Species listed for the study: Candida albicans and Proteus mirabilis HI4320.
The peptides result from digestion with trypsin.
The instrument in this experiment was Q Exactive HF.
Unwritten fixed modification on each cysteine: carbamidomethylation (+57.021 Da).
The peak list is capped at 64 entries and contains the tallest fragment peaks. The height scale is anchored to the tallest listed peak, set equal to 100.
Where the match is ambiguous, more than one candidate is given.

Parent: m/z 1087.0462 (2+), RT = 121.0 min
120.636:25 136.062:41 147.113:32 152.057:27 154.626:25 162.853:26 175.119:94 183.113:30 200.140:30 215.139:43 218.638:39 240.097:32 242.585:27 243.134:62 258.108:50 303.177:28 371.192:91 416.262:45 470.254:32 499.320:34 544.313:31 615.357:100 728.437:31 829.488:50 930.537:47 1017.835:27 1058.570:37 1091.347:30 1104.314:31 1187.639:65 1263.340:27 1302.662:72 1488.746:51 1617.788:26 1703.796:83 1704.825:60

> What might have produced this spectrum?
LEQVSQWDEQTTIAQLQR
Match confidence: 0.99
Could also be: none found

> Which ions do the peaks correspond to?
y5 at 615.357, y1 at 175.119, b3 at 371.192, y11 at 1302.662, y10 at 1187.639, b2 at 243.134, y12 at 1488.746, y7 at 829.488, int(EQ) at 258.108, y8 at 930.537, y3 at 416.262, a2 at 215.139, int(EQ-H2O) at 240.097, b4 at 470.254, y6 at 728.437, y4 at 544.313, y2 at 303.177

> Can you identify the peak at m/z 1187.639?
The signal at m/z 1187.639 is annotated y10: the last 10 residues (EQTTIAQLQR), charge 1+.

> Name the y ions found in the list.
y1, y2, y3, y4, y5, y6, y7, y8, y10, y11 and y12.

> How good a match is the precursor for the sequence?
Expected m/z 1087.0478; deviation -1.5 ppm.